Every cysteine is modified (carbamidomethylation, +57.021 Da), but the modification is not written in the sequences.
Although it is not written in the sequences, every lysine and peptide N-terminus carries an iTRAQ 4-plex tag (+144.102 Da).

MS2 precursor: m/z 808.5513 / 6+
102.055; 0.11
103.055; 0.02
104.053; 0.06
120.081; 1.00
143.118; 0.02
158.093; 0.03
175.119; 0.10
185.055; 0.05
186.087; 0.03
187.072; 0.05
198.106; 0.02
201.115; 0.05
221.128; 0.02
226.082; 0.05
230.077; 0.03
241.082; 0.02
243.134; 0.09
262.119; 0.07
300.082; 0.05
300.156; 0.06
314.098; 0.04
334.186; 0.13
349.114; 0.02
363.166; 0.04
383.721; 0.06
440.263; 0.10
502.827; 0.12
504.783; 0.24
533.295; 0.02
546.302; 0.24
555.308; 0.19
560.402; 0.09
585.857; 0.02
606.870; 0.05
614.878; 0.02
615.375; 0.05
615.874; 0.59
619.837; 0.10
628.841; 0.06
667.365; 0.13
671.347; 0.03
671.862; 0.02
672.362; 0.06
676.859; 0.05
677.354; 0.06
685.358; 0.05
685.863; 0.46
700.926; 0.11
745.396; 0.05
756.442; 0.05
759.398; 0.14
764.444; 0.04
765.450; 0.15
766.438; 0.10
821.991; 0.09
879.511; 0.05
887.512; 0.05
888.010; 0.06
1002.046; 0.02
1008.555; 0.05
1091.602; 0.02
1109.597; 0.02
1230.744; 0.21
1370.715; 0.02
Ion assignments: [(175.119, "y1 +R"), (560.402, "y3 +KL"), (502.827, "y6++ +GKD"), (1230.744, "y8 +PE"), (615.874, "y8++"), (700.926, "y10++ +GI"), (765.450, "y11++ +E"), (821.991, "y12++ +I"), (887.512, "y13++ +M"), (1002.046, "y15++ +ND"), (667.365, "b5"), (334.186, "b5++"), (766.438, "b6 +V"), (383.721, "b6++"), (879.511, "b7 +L"), (440.263, "b7++"), (1008.555, "b8 +E"), (504.783, "b8++"), (1109.597, "b9 +T"), (555.308, "b9++"), (628.841, "b10++ +F"), (1370.715, "b11 +N"), (685.863, "b11++"), (759.398, "b12++ +F"), (158.093, "y1-NH3"), (606.870, "y8-H2O++"), (756.442, "y11-H2O++"), (1091.602, "b9-H2O"), (546.302, "b9-H2O++"), (619.837, "b10-H2O++"), (676.859, "b11-H2O++"), (677.354, "b11-NH3++"), (186.087, "int(NA)"), (187.072, "int(AD)"), (230.077, "int(ND)"), (243.134, "int(LE)"), (262.119, "int(FN)"), (300.156, "int(IEG)"), (363.166, "int(TFN)"), (671.347, "int(PEGKD)"), (102.055, "immonium E"), (104.053, "immonium M"), (120.081, "immonium F"), (888.010, "y13++ 13C")]
Putative peptide: RPPGDVLETFNFLENADDS[+79.9663]DEEENDMIEGIPEGKDKLR
Posterior probability: 90%
Could also be: none
Formula: C196[13C]9H322N52[15N]3O76PS; Calculated mass: 4845.2694 Da; Mass error: -1.1 ppm; Matched intensity: 89%; Protein match: Striatin-3 (Strn3, Q9ERG2); Taxon: Mus musculus; Measured neutral mass: 4845.264 Da

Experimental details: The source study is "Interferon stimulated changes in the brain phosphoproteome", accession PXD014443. The sample analysed here came from Mus musculus. Recorded for this sample: material: primary astrocytes; extract: singly phosphorylated peptides; fraction: 2. The peptides come from proteins digested with trypsin. The data come from Q Exactive.